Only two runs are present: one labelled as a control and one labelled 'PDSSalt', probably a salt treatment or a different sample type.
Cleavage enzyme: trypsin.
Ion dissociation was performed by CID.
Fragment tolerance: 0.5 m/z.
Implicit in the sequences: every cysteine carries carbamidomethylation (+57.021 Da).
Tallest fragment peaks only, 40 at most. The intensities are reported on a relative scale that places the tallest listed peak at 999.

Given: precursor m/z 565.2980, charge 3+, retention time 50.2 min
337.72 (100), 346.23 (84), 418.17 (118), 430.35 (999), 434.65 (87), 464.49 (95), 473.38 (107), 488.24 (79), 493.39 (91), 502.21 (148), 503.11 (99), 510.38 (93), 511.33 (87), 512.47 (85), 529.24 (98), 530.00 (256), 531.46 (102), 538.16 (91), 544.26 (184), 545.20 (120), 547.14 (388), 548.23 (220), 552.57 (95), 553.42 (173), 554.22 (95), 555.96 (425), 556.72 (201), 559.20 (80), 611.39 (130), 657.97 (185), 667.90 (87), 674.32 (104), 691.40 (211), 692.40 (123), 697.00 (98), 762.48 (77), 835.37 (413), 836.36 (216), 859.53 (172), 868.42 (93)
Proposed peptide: IKDEEGYPAFALVNK
P(correct): 80%
Runners-up: IKDEEGYPAFAIVNK (prob. 15%)
Observed mass: 1692.872 Da
Fragment matches, taking the likeliest candidate:
430.35: y8 2+
835.37: b7
836.36: b7 iso1
691.40: y6
544.26: y5
859.53: y8
502.21: b9 2+
611.39: b11 2+
692.40: y6 iso1
418.17: b7 2+
473.38: y4
493.39: b9-H2O 2+
667.90: b12 2+
346.23: y6 2+
762.48: y7